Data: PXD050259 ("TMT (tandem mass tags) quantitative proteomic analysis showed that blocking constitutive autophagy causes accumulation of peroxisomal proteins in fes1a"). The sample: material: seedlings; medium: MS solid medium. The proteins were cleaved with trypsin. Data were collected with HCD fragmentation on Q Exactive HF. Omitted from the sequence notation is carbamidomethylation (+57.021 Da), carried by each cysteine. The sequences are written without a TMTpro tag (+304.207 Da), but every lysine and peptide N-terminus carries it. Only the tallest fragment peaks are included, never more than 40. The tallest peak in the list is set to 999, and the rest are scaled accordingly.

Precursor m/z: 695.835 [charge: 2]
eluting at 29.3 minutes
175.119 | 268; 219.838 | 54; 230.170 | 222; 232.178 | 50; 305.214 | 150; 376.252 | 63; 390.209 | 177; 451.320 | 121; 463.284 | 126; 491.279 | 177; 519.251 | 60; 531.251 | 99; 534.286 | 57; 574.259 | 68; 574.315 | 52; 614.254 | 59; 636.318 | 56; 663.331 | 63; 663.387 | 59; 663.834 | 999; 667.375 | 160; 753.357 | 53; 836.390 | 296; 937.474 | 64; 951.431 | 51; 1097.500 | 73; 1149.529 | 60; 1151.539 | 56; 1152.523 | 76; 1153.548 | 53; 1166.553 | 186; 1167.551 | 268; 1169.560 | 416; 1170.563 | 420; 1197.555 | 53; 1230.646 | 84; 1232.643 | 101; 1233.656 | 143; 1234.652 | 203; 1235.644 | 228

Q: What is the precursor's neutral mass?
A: In daltons, 1389.655, from (m/z − 1.00728) × 2.

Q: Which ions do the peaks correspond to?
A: 175.119 y1 +R, 390.209 y3 +SQ, 519.251 y4 +E, 753.357 y6 +FS, 376.252 b1 +A, 491.279 b2 +D, 836.390 y7-CH4SO, 574.315 b3-CH4SO, 463.284 a2, 663.834 precursor-CH4SO++, 305.214 cleaved tag

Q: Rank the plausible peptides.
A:
1. ADM[+15.9949]FSESQR	firm